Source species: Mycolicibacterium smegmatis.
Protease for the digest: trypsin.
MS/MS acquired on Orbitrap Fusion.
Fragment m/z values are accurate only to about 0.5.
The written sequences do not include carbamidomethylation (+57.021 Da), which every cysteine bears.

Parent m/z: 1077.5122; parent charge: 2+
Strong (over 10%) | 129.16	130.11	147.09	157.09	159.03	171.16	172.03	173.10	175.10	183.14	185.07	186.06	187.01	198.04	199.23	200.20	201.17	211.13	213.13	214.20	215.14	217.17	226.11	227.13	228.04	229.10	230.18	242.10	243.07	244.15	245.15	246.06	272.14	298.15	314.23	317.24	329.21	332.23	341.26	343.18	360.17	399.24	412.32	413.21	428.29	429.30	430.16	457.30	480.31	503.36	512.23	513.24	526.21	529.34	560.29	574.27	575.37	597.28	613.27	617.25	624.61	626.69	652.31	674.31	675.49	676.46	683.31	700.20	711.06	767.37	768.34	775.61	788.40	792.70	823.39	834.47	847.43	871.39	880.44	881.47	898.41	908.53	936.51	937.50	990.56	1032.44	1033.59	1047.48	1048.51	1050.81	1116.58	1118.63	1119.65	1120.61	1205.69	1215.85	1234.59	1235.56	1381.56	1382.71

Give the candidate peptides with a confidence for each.
MLSLDNVFDSDELTAWAAR
Est. probability: 99%

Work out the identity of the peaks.
157.09 -> y1-18, 159.03 -> imm. W, 175.10 -> y1, 217.17 -> a2, 227.13 -> b2-18, 229.10 -> y2-17, 314.23 -> b3-18, 317.24 -> y3, 332.23 -> b3, 503.36 -> y4, 560.29 -> b5, 574.27 -> y5, 674.31 -> b6, 675.49 -> y6, 788.40 -> y7, 1032.44 -> y9, 1119.65 -> y10, 1120.61 -> y10 iso1, 1234.59 -> y11, 1235.56 -> y11 iso1, 1381.56 -> y12, 1382.71 -> y12 iso1

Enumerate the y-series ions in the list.
y1, y3, y4, y5, y6, y7, y9, y10, y11 and y12.